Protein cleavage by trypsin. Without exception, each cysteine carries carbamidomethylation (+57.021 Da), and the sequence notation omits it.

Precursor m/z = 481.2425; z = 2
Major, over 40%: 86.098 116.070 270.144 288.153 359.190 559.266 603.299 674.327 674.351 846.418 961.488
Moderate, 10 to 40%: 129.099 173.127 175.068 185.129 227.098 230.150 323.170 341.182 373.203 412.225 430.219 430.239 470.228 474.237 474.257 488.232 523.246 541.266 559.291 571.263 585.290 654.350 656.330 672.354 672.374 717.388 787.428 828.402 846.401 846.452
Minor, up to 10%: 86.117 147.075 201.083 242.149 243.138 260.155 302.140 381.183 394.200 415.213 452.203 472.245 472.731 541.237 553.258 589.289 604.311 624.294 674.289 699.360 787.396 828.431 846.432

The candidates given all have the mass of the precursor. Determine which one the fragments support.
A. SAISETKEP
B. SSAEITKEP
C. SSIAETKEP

Answer: C
The number of matched b and y ions is 9 for A, 9 for B and 12 for C.

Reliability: firm
Ion assignments: 86.098 [imm. L/I], 116.070 [y1], 147.075 [a2], 185.129 [internal IA], 227.098 [y2-18], 230.150 [internal TK], 260.155 [a3], 270.144 [b3-18], 288.153 [b3], 341.182 [b4-18], 359.190 [b4], 373.203 [y3], 470.228 [b5-18], 472.245 [prec-18(2+)], 472.731 [prec-17(2+)], 474.257 [y4], 488.232 [b5], 571.263 [b6-18], 585.290 [y5-18], 589.289 [b6], 603.299 [y5], 656.330 [y6-18], 674.327 [y6], 699.360 [b7-18], 717.388 [b7], 787.428 [y7], 828.402 [b8-18], 846.418 [b8]